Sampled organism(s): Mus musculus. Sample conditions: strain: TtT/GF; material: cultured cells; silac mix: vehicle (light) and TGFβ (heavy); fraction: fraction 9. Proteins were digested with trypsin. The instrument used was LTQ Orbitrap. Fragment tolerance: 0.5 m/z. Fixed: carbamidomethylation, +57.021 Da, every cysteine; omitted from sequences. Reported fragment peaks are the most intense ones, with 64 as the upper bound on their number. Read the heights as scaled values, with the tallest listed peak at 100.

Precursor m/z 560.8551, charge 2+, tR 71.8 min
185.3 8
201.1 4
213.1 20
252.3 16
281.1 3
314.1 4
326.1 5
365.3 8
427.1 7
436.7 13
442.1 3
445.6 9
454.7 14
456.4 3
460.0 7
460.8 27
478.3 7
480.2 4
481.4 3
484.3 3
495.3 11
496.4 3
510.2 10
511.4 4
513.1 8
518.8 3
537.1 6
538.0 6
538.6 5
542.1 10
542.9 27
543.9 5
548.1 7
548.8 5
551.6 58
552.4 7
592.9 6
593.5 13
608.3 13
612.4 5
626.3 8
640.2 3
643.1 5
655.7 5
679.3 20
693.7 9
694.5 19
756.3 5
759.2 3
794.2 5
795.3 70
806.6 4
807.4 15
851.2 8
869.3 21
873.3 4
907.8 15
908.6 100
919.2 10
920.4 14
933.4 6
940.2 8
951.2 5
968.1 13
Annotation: 252.3 [y2 +AR[Label:13C(6)]] | 365.3 [y3 +L] | 478.3 [y4 +L] | 593.5 [y5 +D] | 694.5 [y6 +T] | 795.3 [y7 +T] | 908.6 [y8 +I] | 454.7 [y8^2] | 213.1 [b2 +VL] | 326.1 [b3 +I] | 510.2 [b5-H2O] | 185.3 [a2] | 551.6 [prec-H2O^2]
Possible peptides:
1. VLITTDLLAR[Label:13C(6)]: almost certain, 99%
Calculated monoisotopic mass: 1119.6959 Da
Backbone bonds with an ion: 7 of 9
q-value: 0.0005